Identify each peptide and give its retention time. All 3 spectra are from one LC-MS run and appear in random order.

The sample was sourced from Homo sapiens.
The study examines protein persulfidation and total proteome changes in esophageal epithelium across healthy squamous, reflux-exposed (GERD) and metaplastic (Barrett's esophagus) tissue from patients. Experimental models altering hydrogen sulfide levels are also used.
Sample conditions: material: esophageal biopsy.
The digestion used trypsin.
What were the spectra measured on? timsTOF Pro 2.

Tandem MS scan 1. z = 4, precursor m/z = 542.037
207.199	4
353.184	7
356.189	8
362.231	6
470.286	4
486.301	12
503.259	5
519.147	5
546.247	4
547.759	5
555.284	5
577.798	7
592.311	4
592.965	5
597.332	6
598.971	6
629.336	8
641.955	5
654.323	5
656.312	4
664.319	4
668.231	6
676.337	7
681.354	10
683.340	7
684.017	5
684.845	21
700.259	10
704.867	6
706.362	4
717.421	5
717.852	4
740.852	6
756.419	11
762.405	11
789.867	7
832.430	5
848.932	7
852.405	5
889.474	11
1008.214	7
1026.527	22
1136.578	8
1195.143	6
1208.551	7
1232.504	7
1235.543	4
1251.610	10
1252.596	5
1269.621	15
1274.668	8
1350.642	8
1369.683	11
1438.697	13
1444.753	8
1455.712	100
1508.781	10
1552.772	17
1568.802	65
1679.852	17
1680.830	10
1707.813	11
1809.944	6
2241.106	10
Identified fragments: y(6) 717.421 | y(8) 889.474 | y(9) 1026.527 | y(10)^2 577.798 | y(11) 1269.621 | y(12)^2 684.845 | y(13) 1455.712 | y(14) 1568.802 | y(15)^2 848.932 | y(16) 1809.944 | b(3) 356.189 | b(5) 597.332 | y(10)-18 1136.578 | y(11)-18 1251.610 | y(11)-17 1252.596 | y(12)-17^2 676.337 | y(13)-17 1438.697 | y(15)-17 1679.852
Proposed sequence: VQQLQISVDQHGDNLKNTK, 0.99
Recorded at 45.9 min

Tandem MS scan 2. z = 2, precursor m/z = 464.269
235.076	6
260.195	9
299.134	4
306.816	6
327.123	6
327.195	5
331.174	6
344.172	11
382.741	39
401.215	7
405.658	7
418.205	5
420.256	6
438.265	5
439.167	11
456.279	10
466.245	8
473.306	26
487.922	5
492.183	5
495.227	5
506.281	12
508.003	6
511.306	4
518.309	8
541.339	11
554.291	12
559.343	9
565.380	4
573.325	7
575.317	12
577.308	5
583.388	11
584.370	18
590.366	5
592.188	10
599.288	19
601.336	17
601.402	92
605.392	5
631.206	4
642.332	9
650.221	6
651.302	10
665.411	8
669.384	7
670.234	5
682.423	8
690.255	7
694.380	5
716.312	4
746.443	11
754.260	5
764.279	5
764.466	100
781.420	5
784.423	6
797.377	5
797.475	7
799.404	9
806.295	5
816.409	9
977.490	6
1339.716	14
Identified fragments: y(2) 260.195 | y(4) 473.306 | y(5) 601.402 | y(6) 764.466 | y(6)^2 382.741 | b(4) 554.291 | b(6) 781.420 | y(4)-17 456.279 | y(5)-17 584.370 | b(5)-17 651.302 | a(2) 299.134
Proposed sequence: YYKVNLK, 0.99
Recorded at 29.5 min

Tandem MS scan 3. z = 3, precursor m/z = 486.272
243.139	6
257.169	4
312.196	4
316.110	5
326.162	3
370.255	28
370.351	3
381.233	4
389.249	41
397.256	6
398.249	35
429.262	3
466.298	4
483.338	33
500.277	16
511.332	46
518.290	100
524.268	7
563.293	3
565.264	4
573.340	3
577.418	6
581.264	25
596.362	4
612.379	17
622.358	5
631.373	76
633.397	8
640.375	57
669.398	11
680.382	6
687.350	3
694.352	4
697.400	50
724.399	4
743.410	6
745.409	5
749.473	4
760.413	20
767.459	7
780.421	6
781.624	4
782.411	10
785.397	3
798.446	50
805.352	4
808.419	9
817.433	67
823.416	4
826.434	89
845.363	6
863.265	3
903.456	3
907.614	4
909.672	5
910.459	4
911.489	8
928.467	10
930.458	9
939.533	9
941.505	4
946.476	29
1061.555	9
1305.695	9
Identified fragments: y(3) 389.249 | y(4) 518.290 | y(5) 631.373 | y(6) 760.413 | y(7) 817.433 | y(8) 946.476 | b(3) 398.249 | b(4) 511.332 | b(5) 640.375 | b(6) 697.400 | b(7) 826.434 | b(8) 939.533 | y(4)-18 500.277 | y(8)-18 928.467 | b(5)-18 622.358 | b(7)-18 808.419 | a(2) 257.169 | a(3) 370.255 | a(4) 483.338 | a(5) 612.379 | a(6) 669.398 | a(7) 798.446 | internal-EGE 316.110
Proposed sequence: RQLLEGELETLR, 0.99
Recorded at 67.4 min